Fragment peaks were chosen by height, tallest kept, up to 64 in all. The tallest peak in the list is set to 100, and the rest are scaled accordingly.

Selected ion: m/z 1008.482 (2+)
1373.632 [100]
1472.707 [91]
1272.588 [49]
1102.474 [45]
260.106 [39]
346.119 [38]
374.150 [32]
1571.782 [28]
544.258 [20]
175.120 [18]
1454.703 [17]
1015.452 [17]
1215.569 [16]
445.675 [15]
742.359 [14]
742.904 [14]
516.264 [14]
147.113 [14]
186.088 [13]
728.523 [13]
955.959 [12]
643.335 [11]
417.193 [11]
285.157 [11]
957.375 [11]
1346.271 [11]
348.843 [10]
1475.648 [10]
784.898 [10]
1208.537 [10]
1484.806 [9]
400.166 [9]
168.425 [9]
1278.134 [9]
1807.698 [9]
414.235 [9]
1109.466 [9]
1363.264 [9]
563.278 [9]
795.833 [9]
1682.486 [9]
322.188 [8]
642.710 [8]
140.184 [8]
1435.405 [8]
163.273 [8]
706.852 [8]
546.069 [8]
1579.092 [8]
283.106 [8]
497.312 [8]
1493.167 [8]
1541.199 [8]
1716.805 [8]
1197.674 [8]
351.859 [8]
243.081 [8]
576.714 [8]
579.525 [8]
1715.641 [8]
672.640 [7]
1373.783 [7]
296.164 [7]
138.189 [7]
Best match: VC[+57.0215]NAVVTGLSSGQ[+0.9840]EYQFR
Reliability: 95%
PTMs: carbamidomethylation on C2 and deamidation on Q13
Formula: C86H134N24O30S
Matched intensity: 59%
Organism: Homo sapiens
Precursor neutral mass: 2014.949 Da
Stretches of unproven order: V1-C2, S11-Q13, E14-Q16
Annotated peaks: 175.120 is y1 | 186.088 is int. NA | 260.106 is b2 | 285.157 is int. NAV | 322.188 is y2 | 346.119 is int. C[+57.0215]NA | 374.150 is b3 | 516.264 is a5 | 544.258 is b5 | 643.335 is b6 | 742.359 is y5 | 1015.452 is y8 | 1102.474 is y9 | 1215.569 is y10 | 1272.588 is y11 | 1373.632 is y12 | 1454.703 is y13-H2O | 1472.707 is y13 | 1571.782 is y14

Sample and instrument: Sample source (organism): Homo sapiens. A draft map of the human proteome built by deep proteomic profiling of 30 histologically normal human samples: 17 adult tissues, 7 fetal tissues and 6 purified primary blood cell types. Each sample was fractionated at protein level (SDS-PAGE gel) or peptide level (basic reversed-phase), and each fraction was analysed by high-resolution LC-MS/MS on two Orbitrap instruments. Recorded for this sample: clinical group: histologically normal; time: adult; material: heart; extract: basic reversed-phase peptide fractionation; method: basic reversed-phase fractionation, LTQ Orbitrap Elite; fraction: 09. For digestion, trypsin was used. Fragmentation: HCD.